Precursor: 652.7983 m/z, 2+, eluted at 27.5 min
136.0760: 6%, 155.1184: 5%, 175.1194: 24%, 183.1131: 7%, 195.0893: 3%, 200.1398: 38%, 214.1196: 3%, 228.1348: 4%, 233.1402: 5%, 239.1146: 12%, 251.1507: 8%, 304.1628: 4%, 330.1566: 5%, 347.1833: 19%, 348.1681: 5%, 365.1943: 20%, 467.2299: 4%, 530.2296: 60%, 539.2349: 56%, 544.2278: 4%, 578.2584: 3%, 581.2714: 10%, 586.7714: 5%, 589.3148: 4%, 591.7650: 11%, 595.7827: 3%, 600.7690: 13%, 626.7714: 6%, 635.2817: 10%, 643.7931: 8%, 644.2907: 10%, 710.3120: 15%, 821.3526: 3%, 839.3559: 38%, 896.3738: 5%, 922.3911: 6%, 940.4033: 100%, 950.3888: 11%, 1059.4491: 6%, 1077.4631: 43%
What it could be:
1. NLHTEENYER, 99%
Modified residues: none
Chemical formula: C54H81N17O21
Calculated monoisotopic mass: 1303.5793 Da
Backbone bonds with an ion: 9 of 9
Precursor neutral mass: 1303.582 Da
Order taken from the database: none
Annotation: Imm-Y (136.0760); y1 (175.1194); a2 (200.1398); b2 (228.1348); HT internal (239.1146); LH internal (251.1507); y2 (304.1628); b3-H2O (347.1833); b3-NH3 (348.1681); b3 (365.1943); y3 (467.2299); y8-H2O++ (530.2296); y8++ (539.2349); b5-NH3 (578.2584); y4 (581.2714); y9-H2O++ (586.7714); y9++ (595.7827); prec-H2O++ (643.7931); prec-NH3++ (644.2907); y5 (710.3120); b7-NH3 (821.3526); y6 (839.3559); y7-H2O (922.3911); y7 (940.4033); y8-H2O (1059.4491); y8 (1077.4631)

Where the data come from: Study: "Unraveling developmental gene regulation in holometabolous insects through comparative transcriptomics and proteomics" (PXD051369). Sample from Bombyx mori. Experimental condition: material: whole animal; time: pupa, day 3 post-pupation; stage: pupa. The enzyme used for digestion was trypsin. Instrument: Orbitrap Exploris 480 (fragmentation by HCD).